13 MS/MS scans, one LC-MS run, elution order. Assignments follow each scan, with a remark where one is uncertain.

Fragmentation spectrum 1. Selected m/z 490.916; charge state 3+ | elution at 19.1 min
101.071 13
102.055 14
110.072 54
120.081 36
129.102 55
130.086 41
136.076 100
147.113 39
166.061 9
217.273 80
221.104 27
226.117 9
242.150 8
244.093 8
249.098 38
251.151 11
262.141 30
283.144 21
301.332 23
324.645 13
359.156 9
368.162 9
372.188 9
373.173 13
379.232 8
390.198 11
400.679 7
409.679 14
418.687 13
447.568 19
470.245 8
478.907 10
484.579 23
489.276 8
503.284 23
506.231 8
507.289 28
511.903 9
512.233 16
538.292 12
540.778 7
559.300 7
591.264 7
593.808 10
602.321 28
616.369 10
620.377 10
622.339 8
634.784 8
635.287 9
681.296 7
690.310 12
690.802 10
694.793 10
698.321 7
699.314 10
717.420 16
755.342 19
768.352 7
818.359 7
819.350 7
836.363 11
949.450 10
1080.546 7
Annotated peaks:
- y1 +K, 147.113
- y2 +D, 262.141
- y3 +Q, 390.198
- y4 +L, 503.284
- y5 +L, 616.369
- y6 +T, 717.420
- y9(2+) +RDS, 538.292
- y10(2+) +Q, 602.321
- y11(3+) +H, 447.568
- b9, 1080.546
- b9(2+), 540.778
- y1-H2O, 129.102
- y1-NH3, 130.086
- y3-H2O, 372.188
- y3-NH3, 373.173
- y10-NH3(2+), 593.808
- b2-H2O, 249.098
- b5-H2O(2+), 324.645
- b6-H2O(2+), 368.162
- b7-H2O, 836.363
- b7-H2O(2+), 418.687
- b8-H2O, 949.450
- a1, 102.055
- parent-H2O(3+), 484.579
- immonium Q, 101.071
- immonium H, 110.072
Top hit: EHQRDSTLLQDK with an M+1 precursor [99%]

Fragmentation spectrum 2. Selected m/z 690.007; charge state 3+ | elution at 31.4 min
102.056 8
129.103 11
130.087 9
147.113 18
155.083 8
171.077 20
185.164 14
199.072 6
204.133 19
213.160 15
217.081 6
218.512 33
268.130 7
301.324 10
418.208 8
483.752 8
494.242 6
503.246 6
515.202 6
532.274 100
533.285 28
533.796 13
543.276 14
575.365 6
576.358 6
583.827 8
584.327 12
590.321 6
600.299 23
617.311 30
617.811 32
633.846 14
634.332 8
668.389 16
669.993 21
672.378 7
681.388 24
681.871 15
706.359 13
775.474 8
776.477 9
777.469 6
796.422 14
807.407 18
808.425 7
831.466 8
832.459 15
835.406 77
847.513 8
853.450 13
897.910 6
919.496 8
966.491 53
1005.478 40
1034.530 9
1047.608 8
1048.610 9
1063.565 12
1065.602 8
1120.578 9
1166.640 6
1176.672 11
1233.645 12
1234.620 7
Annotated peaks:
- y1 +K, 147.113
- y5, 543.276
- y6 +G, 600.299
- y8 +PV, 796.422
- y9 +G, 853.450
- y10 +P[Oxidation], 966.491
- y10(2+), 483.752
- y11(2+) +P, 532.274
- y12 +G, 1120.578
- y13(2+) +P[Oxidation], 617.311
- b8, 706.359
- b9 +E, 835.406
- b9(2+), 418.208
- b11 +P[Oxidation]G, 1005.478
- b11(2+), 503.246
- y1-H2O, 129.103
- y1-NH3, 130.087
- b11-H2O(2+), 494.242
- a9, 807.407
- internal GP, 155.083
- internal P[Oxidation]G, 171.077
- internal GPP[Oxidation], 268.130
- immonium E, 102.056
- y13(2+) 13C, 617.811
Top hit: AGPRGPP[Oxidation]GEP[Oxidation]GPP[Oxidation]GPVGPP[Oxidation]GEK [30%]

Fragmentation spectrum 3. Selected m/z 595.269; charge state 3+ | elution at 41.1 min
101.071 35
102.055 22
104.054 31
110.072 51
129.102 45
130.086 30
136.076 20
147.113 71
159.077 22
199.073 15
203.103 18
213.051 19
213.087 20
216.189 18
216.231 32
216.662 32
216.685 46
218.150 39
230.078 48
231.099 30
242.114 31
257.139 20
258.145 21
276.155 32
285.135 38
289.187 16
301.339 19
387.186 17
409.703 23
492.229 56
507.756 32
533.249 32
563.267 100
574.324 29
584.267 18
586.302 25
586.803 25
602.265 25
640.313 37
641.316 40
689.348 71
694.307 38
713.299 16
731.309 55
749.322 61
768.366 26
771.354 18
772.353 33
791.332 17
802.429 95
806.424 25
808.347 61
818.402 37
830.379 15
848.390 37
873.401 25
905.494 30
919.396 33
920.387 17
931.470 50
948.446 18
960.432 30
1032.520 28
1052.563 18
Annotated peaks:
- y1 +K, 147.113
- y2 +E, 276.155
- y3(2+) +E, 203.103
- y4 +S, 492.229
- y5 +A, 563.267
- y6 +M, 694.307
- y7 +N, 808.347
- b4, 533.249
- b6 +SE, 749.322
- b7 +V, 848.390
- y1-H2O, 129.102
- y1-NH3, 130.086
- y2-H2O, 258.145
- y3-H2O, 387.186
- y7-NH3, 791.332
- b5-H2O, 602.265
- b6-H2O, 731.309
- b7-H2O, 830.379
- a1, 102.055
- immonium Q, 101.071
- immonium M, 104.054
- immonium H, 110.072
Top hit: EH[Oxidation]HLSEVQNMASEEK [35%]; else EHH[Oxidation]LSEVQNMASEEK [35%]
The doubt is over which residue is modified.

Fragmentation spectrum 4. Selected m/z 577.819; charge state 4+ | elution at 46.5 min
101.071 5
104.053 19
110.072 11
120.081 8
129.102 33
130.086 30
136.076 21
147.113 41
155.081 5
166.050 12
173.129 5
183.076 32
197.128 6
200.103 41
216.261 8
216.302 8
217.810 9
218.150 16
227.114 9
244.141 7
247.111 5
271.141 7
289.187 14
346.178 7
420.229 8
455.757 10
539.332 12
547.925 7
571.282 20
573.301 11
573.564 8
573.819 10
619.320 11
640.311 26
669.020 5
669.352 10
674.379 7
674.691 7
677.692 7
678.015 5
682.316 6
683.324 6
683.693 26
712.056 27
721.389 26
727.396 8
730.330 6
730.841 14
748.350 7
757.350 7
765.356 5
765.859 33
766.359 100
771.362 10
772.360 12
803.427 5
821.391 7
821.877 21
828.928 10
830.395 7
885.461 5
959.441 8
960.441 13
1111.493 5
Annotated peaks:
- y1 +K, 147.113
- y16(2+), 828.928
- b2 +SR, 244.141
- b5 +PVV, 539.332
- b16(2+), 803.427
- b20(3+), 683.693
- b21(3+) +I, 721.389
- y1-H2O, 129.102
- y1-NH3, 130.086
- b2-NH3, 227.114
- b8-NH3(2+), 420.229
- parent-NH3(4+), 573.564
- parent-NH3(4+) 13C, 573.819
Top hit: SRPVVITCVRPGGPADREGTIK [90%]

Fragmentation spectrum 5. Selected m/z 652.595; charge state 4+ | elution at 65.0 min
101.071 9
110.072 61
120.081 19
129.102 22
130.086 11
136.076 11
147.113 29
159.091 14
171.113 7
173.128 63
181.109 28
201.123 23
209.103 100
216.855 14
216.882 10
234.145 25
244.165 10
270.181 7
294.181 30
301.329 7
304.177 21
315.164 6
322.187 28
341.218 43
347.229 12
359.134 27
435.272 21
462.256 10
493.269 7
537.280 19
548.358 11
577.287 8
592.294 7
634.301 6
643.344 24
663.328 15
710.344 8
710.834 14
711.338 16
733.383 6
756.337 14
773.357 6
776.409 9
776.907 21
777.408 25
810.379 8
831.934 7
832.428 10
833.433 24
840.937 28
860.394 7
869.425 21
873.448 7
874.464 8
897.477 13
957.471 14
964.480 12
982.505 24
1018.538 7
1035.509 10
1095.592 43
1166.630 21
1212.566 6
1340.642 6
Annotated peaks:
- y1 +K, 147.113
- y2 +P, 244.165
- y3 +P, 341.218
- y3(2+), 171.113
- y12(2+), 733.383
- y13(2+) +S, 776.907
- y14(2+) +Q, 840.937
- y15(2+) +L, 897.477
- y17(2+) +NQ, 1018.538
- b2 +SL, 201.123
- y1-H2O, 129.102
- y1-NH3, 130.086
- y14-H2O(2+), 831.934
- y14-NH3(2+), 832.428
- a2, 173.128
- immonium Q, 101.071
- immonium F, 120.081
- immonium Y, 136.076
- y13(2+) 13C, 777.408
Top hit: SLSGVQNQLQSFNSYRTVEKPPK [90%]

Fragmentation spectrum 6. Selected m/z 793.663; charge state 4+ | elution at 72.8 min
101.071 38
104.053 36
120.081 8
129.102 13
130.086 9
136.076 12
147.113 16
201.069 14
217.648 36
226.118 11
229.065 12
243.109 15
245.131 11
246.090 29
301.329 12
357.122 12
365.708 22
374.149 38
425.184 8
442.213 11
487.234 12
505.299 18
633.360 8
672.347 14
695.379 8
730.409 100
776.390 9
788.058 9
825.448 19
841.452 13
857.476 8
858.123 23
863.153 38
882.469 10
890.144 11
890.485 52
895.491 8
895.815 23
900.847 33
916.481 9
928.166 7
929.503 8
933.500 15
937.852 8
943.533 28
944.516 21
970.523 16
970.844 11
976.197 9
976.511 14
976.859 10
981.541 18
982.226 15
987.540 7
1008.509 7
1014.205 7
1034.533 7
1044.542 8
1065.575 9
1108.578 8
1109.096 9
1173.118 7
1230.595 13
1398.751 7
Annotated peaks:
- y1 +K, 147.113
- y5, 505.299
- y6 +Q, 633.360
- y7 +P, 730.409
- y7(2+), 365.708
- y13, 1398.751
- y16(2+) +PQR, 890.485
- y23(3+), 858.123
- y24(3+) +L, 895.815
- y25(3+) +L, 933.500
- y26(3+) +Q, 976.197
- y27(3+) +N, 1014.205
- b2 +MN, 246.090
- b3 +Q, 374.149
- b4 +L, 487.234
- b8, 944.516
- y1-H2O, 129.102
- y1-NH3, 130.086
- y8-NH3, 841.452
- y18-H3PO4(2+), 981.541
- y20-H3PO4(2+), 1065.575
- b2-NH3, 229.065
- b3-NH3, 357.122
- b7-H2O, 825.448
- b17-H3PO4(2+), 943.533
- b18-NH3(2+), 1034.533
- internal PQ, 226.118
- internal NQ, 243.109
- immonium Q, 101.071
- immonium M, 104.053
Top hit: MNQLLSRTPALS[Phospho]PQRPLTTQQPQSGTLK [90%]

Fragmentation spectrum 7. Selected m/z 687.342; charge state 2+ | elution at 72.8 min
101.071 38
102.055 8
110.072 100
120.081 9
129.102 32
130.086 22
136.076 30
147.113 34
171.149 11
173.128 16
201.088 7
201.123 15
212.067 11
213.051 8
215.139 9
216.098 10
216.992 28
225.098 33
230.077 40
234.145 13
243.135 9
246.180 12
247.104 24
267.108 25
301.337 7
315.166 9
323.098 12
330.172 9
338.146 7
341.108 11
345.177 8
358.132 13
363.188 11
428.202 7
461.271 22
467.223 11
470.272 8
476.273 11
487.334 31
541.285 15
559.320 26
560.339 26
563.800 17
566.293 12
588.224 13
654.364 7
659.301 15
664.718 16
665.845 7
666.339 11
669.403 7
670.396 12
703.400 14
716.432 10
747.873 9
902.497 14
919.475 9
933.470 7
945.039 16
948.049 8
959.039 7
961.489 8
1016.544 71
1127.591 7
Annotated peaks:
- y1 +K, 147.113
- y2 +S, 234.145
- y3 +E, 363.188
- y4 +I, 476.273
- y6 +NL, 703.400
- y9 +PCI, 1016.544
- b2 +DN, 230.077
- b3 +Q, 358.132
- y1-H2O, 129.102
- y1-NH3, 130.086
- y3-H2O, 345.177
- y10-H2O(2+), 563.800
- b2-H2O, 212.067
- b2-NH3, 213.051
- b3-NH3, 341.108
- internal PCINLI, 654.364
- immonium Q, 101.071
- immonium E, 102.055
Top hit: DNQPCINLIESK [99%]

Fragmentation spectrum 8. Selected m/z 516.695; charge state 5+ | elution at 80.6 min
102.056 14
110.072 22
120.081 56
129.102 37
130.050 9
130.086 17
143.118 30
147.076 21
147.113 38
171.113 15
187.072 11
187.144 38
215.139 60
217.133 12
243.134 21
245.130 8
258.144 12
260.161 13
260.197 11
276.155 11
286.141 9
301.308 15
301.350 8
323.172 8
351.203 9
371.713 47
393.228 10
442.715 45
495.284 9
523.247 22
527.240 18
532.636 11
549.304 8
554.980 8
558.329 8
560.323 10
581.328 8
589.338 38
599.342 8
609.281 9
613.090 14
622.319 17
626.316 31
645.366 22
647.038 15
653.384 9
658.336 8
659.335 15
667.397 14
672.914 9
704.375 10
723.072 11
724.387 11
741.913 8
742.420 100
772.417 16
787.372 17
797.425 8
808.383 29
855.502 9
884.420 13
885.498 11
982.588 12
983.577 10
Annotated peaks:
- y1 +K, 147.113
- y5, 558.329
- y6 +S, 645.366
- y7 +P, 742.420
- y7(2+), 371.713
- y8 +L, 855.502
- y11(2+) +PPQ, 589.338
- y11(3+), 393.228
- y12(2+) +K, 653.384
- y17(3+), 647.038
- y19(3+) +DI, 723.072
- b2 +IE, 243.134
- y1-H2O, 129.102
- y1-NH3, 130.086
- b13-NH3(2+), 741.913
- a2, 215.139
- internal GL-CO, 143.118
- internal GL, 171.113
- internal EG, 187.072
- internal GLD, 286.141
- internal PPQ, 323.172
- immonium E, 102.056
- immonium H, 110.072
- immonium F, 120.081
Top hit: IEGLDIHFIHVKPPQLPSGRTPK [99%]

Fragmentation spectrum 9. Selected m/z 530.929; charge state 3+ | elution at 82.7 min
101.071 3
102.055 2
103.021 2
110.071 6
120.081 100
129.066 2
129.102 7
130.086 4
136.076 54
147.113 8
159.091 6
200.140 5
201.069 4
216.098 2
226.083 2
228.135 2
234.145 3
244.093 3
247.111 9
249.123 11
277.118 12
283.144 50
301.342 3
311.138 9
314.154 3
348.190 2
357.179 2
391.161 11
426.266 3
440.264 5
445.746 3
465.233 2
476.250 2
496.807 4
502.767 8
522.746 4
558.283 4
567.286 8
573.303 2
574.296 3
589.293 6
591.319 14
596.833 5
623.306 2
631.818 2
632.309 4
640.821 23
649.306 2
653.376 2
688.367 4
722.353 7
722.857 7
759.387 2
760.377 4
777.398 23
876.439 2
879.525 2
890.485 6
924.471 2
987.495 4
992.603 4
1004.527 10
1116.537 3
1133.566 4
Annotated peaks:
- y1 +K, 147.113
- y2 +S, 234.145
- y3 +N, 348.190
- y5 +SR, 591.319
- y6 +W, 777.398
- y7 +L, 890.485
- y7(2+), 445.746
- y8 +N, 1004.527
- y8(2+), 502.767
- y9 +E, 1133.566
- y9(2+), 567.286
- y10(2+) +F, 640.821
- y11(2+) +Y, 722.353
- b2 +FY, 311.138
- y1-H2O, 129.102
- y1-NH3, 130.086
- y5-H2O, 573.303
- y5-NH3, 574.296
- y6-H2O, 759.387
- y6-NH3, 760.377
- y8-NH3, 987.495
- y9-NH3, 1116.537
- y9-H2O(2+), 558.283
- y10-H2O(2+), 631.818
- y10-NH3(2+), 632.309
- a2, 283.144
- internal NL-CO, 200.140
- internal EN-CO, 216.098
- internal EN-H2O, 226.083
- internal NL, 228.135
- internal EN, 244.093
- internal FE-CO, 249.123
- internal FE, 277.118
- internal ENL, 357.179
- internal FEN, 391.161
- immonium E, 102.055
- immonium F, 120.081
- immonium Y, 136.076
- immonium W, 159.091
- y11(2+) 13C, 722.857
Top hit: FYFENLWSRNSK [99%]

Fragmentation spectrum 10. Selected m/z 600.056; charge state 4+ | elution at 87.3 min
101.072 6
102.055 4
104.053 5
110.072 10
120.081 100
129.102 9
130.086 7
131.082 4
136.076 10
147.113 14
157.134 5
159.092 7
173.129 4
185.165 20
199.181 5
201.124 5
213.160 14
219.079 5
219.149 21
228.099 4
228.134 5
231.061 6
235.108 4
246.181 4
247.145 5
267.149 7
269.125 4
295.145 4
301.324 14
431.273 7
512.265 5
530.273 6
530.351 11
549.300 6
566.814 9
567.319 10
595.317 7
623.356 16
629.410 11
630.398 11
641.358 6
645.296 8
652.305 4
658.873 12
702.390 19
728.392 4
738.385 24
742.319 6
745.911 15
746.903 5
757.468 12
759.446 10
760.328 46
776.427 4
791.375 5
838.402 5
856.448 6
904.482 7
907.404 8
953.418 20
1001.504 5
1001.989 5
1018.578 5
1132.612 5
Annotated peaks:
- y1 +K, 147.113
- y3 +QR, 431.273
- y5 +VV, 629.410
- y6 +Q, 757.468
- y8 +NF, 1018.578
- y9 +N, 1132.612
- y9(2+), 566.814
- y10(2+) +L, 623.356
- y11(2+) +A, 658.873
- y12(2+) +S, 702.390
- y13(2+) +S, 745.911
- b4, 530.273
- b5 +N[Deamidated], 645.296
- b6 +D, 760.328
- b7 +F, 907.404
- y1-H2O, 129.102
- y1-NH3, 130.086
- b2-NH3, 269.125
- b4-H2O, 512.265
- b6-H2O, 742.319
- a1, 102.055
- internal LN, 228.134
- internal N[Deamidated]D, 231.061
- internal FS, 235.108
- immonium Q, 101.072
- immonium M, 104.053
- immonium F, 120.081
- y9(2+) 13C, 567.319
Top hit: ERLMN[Deamidated]DFSSALNNFQVVQRK [98%]

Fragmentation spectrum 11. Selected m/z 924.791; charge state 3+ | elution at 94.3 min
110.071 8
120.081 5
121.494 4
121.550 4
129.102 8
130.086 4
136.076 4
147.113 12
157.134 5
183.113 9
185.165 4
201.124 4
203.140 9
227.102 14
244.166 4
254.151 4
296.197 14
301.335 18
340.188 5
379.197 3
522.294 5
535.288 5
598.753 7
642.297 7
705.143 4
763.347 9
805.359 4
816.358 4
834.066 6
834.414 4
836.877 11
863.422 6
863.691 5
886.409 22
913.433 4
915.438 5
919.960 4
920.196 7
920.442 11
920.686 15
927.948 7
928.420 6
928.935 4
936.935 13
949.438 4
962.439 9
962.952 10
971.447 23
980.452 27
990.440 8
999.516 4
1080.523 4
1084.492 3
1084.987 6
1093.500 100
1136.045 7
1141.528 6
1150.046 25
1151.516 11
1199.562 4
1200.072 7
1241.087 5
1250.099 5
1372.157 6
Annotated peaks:
- y2 +LA, 203.140
- b7, 805.359
- b9 +AN, 990.440
- b14(2+), 763.347
- b15(2+) +F, 836.877
- b16(2+) +V, 886.409
- b17(2+) +T, 936.935
- b18(2+) +S, 980.452
- b20(2+) +PE, 1093.500
- b21(2+) +I, 1150.046
- b23(2+) +VT, 1250.099
- b17-NH3(2+), 928.420
- b18-H2O(2+), 971.447
- b20-H2O(2+), 1084.492
- b20-NH3(2+), 1084.987
- b21-NH3(2+), 1141.528
- b23-H2O(2+), 1241.087
- a9, 962.439
- internal VT-H2O, 183.113
- internal VT, 201.124
- internal PE, 227.102
- internal PEI, 340.188
- immonium H, 110.071
- immonium F, 120.081
Top hit: NFTGRNDANPETHAFVTSPEIVTALA [90%]

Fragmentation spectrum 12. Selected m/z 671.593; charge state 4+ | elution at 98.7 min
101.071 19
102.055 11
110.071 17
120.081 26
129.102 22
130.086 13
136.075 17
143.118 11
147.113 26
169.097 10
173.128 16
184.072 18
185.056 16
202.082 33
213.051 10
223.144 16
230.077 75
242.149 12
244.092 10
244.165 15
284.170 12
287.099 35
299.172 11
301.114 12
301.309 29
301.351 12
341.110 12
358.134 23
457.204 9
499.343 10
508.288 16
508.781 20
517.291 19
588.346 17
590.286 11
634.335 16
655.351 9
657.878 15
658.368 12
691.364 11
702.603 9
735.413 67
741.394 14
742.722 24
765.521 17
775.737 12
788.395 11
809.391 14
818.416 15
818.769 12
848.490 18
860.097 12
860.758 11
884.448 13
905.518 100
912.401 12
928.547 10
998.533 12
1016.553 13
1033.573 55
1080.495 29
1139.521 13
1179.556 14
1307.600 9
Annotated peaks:
- y1 +K, 147.113
- y5, 588.346
- y6 +F, 735.413
- y7 +I, 848.490
- y8 +G, 905.518
- y9 +Q, 1033.573
- y9(2+), 517.291
- y12(2+) +PAL, 657.878
- y20(3+), 742.722
- y21(3+) +V, 775.737
- y23(3+) +GA, 818.416
- b2 +ND, 230.077
- b3 +G, 287.099
- b4 +A, 358.134
- b5 +V, 457.204
- y1-H2O, 129.102
- y1-NH3, 130.086
- y9-NH3, 1016.553
- y9-H2O(2+), 508.288
- y9-NH3(2+), 508.781
- b2-NH3, 213.051
- b4-NH3, 341.110
- b9-NH3, 809.391
- a2, 202.082
- internal PA, 169.097
- internal LQ, 242.149
- internal DGA, 244.092
- internal LQG, 299.172
- immonium Q, 101.071
- immonium E, 102.055
- immonium F, 120.081
- immonium Y, 136.075
Top hit: NDGAVGGVRYFECPALQGIFTRPSK with an M+1 precursor [90%]

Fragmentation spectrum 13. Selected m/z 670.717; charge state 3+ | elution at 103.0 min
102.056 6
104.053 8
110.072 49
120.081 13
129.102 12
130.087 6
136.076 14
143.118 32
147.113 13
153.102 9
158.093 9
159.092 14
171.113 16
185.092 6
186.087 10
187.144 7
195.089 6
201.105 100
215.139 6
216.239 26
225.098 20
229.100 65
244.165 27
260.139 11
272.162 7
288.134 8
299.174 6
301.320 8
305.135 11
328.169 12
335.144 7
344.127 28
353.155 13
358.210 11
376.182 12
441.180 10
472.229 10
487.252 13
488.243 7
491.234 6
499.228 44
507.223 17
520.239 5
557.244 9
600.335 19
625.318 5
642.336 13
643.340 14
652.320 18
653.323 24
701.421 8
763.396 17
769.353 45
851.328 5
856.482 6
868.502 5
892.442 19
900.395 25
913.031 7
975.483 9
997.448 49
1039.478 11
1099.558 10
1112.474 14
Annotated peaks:
- y1 +K, 147.113
- y3(2+) +LL, 187.144
- y6 +AEQ, 701.421
- y16(2+), 856.482
- y17(2+) +L, 913.031
- b2 +NA, 186.087
- b3 +L, 299.174
- b9, 868.502
- y1-H2O, 129.102
- y1-NH3, 130.087
- a2, 158.093
- immonium E, 102.056
Top hit: NALAARVTAVNDIAEQLLK [55%]

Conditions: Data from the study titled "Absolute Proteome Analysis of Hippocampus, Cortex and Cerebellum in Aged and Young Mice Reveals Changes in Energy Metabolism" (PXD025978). The specimen is from Mus musculus. The sample: strain: C57BL/10J; extract: SDS lysate, MED FASP LysC and trypsin digest. Cleavage enzyme: trypsin. The instrument was Q Exactive HF, and the fragmentation method was HCD.